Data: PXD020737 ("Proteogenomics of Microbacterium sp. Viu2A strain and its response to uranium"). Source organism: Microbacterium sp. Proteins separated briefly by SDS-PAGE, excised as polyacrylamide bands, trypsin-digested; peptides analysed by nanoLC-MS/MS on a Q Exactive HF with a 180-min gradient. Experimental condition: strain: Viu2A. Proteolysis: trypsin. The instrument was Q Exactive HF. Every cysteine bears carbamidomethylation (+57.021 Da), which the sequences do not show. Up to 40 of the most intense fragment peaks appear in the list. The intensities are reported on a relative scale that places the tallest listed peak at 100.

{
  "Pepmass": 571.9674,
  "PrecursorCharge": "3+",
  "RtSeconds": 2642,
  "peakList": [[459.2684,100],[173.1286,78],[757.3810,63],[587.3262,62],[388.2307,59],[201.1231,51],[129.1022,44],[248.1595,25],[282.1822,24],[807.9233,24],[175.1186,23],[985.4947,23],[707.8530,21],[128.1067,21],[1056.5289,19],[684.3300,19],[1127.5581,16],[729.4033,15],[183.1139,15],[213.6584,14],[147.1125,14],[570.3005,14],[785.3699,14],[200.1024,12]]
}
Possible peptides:
* VTVVERDADAAQAAAAR (99%)
Calculated mass: 1712.8806 Da | Intensity explained: 80% | Cleavages seen: 9 of 16 | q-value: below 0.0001 | Order taken from the database: V4-D9
What each peak is: 459.27 -> y5; 173.13 -> a2; 757.38 -> y15++; 587.33 -> y6; 388.23 -> y4; 201.12 -> b2; 282.18 -> b3-H2O; 807.92 -> y16++; 175.12 -> y1; 985.49 -> b9; 707.85 -> y14++; 1056.53 -> b10; 1127.56 -> b11; 729.40 -> y8; 183.11 -> b2-H2O; 570.30 -> y6-NH3; 200.10 -> internal-AQ